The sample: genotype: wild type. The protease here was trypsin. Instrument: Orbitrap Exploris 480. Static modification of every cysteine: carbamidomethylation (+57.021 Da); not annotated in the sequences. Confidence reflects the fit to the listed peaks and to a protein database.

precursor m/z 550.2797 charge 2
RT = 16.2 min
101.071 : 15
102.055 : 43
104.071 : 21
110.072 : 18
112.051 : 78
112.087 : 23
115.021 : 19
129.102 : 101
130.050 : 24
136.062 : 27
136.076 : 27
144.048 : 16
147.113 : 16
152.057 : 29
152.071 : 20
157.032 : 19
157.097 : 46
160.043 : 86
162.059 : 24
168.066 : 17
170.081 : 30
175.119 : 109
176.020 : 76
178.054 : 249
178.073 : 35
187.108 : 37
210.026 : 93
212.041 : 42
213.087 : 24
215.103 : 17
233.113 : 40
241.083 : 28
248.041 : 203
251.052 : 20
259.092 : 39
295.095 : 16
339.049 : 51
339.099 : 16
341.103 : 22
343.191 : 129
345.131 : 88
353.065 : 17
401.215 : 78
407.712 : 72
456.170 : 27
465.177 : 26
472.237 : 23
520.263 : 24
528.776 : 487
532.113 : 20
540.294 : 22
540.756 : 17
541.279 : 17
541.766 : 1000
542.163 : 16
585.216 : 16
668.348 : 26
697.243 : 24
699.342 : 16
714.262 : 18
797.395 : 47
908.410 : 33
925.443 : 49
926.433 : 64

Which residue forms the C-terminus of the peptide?
The residue is arginine (R).

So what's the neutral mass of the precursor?
1098.545 Da [(m/z − 1.00728) × 2].

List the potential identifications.
[Carbamyl]-LEEQRPER 90%

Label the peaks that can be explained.
immonium Q	101.07
immonium E	102.06
immonium R-NH3	112.09
a1	129.10
b1	157.10
y1	175.12
int. EE-H2O	241.08
int. EE	259.09
y5^2	343.19
y3	401.22
y6^2	407.71
y7^2	472.24
y4-NH3	540.29
p-H2O^2	541.28
p-NH3^2	541.77
y5-NH3	668.35
b5	699.34
y6-NH3	797.40
b7-NH3	908.41
b7	925.44
y7-NH3	926.43

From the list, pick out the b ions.
b1, b5 and b7.

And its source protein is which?
Translationally-controlled tumor protein (TPT1, P13693), residues 103 to 110; number of other genes with the same peptide: 1.

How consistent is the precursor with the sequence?
m/z (calc) = 550.2782; error = +2.8 ppm.

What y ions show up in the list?
y1, y3, y5, y6 and y7.